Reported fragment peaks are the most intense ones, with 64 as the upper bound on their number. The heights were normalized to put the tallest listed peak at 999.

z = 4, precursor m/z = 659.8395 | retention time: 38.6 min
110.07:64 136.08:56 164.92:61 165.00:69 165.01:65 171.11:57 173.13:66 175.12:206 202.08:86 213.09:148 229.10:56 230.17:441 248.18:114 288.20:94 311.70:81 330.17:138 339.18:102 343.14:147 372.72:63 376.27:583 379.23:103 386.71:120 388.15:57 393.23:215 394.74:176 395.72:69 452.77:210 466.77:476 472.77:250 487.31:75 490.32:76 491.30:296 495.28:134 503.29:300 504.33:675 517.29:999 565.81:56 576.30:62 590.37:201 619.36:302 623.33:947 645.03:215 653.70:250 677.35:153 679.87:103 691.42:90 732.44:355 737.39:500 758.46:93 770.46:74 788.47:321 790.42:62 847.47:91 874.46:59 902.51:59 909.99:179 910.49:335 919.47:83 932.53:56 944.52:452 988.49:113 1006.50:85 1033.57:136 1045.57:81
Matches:
1) [TMT6plex]-AQM[Oxidation]TLESINSADPMNPTVDK[TMT6plex]: secure
Modified residues: a TMT 6/10/11-plex tag on the N-terminus, oxidation on M3 and a TMT 6/10/11-plex tag on K20 | Chemical formula: C105[13C]8H188N26[15N]2O39S2 | Calculated mass: 2635.3239 Da | Matched intensity: 25% | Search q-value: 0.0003 | Neutral mass: 2635.329 Da | Specificity: one end was not made by the enzyme | Order not fixed by the main ion series: A1-M3, I8-D12, P13-M14
Peaks accounted for:
230.17 tag ion
343.14 int PMN
376.27 y1
388.15 int NSAD
394.74 y5^2+
491.30 y2
565.81 y8^2+
576.30 b3
590.37 y3
677.35 b4
691.42 y4
770.46 y5-H2O
788.47 y5
790.42 b5
902.51 y6
919.47 b6
988.49 b7-H2O
1006.50 b7

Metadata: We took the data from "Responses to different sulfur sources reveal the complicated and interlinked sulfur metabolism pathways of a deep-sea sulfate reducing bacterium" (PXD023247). Species: Oceanidesulfovibrio marinus. Sample details: run type: fraction series; strain: CS1; material: cells. The proteins had been digested by trypsin. Setup: Q Exactive Plus, HCD.